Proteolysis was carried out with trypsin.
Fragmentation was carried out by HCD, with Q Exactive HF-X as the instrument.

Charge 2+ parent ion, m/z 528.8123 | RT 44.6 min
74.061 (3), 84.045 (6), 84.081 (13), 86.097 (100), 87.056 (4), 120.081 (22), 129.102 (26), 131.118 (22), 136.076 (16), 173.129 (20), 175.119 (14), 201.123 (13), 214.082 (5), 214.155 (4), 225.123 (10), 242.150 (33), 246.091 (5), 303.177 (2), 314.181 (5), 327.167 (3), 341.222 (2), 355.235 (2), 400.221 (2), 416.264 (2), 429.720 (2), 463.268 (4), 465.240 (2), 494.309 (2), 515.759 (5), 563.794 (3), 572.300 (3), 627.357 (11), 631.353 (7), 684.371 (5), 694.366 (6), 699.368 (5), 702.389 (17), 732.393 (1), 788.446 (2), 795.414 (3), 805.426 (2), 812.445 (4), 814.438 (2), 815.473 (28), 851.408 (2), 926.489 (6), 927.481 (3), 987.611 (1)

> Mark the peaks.
mz,ion
175.119,y1 +R
303.177,y2 +Q
416.264,y3 +L
631.353,y5 +TN
702.389,y6 +A
815.473,y7 +I
242.150,b2 +LQ
355.235,b3 +I
463.268,y8-18^2
225.123,b2-17
214.155,a2
400.221,int. IATN
74.061,immonium T
84.045,immonium Q-17
86.097,immonium L/I
87.056,immonium N

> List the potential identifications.
LQIATNLQR (high, 99%)

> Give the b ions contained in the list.
b2 and b3.

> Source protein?
DNA repair protein RAD50 (Rad50, P70388), residues 875 to 883.

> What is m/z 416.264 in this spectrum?
m/z: 416.264 | Ion: y3 | Description: the last 3 residues (LQR), charge 1+

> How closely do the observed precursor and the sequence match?
Calculation gives m/z 528.8116, hence an error of +1.2 ppm.